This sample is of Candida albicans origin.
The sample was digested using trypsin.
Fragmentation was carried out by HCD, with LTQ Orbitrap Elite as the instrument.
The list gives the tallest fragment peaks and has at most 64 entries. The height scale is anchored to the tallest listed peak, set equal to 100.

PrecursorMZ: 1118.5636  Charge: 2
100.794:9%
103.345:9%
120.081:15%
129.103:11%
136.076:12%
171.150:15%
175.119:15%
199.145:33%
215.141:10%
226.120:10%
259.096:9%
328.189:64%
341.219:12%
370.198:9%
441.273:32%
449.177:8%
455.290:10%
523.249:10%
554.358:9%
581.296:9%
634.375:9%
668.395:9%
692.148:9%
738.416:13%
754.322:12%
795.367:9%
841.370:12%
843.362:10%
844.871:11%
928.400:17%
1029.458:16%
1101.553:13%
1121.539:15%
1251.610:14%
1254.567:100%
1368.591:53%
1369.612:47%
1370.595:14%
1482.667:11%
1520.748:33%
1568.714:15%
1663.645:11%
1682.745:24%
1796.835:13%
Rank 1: VVEILNSINPQTSSGSSSSSSR
ID confidence: confident, 99%
Could also be: none
PTMs: none; Share of listed intensity explained: 60%
Peaks accounted for:
171.150 a2
175.119 y1
199.145 b2
226.120 internal-PQ
328.189 b3
341.219 internal-ILN
441.273 b4
455.290 internal-VEIL
523.249 y5
554.358 b5
668.395 b6
738.416 b7-NH3
754.322 y8
841.370 y9
928.400 y10
1029.458 y11
1254.567 y13
1368.591 y14
1568.714 y16
1682.745 y17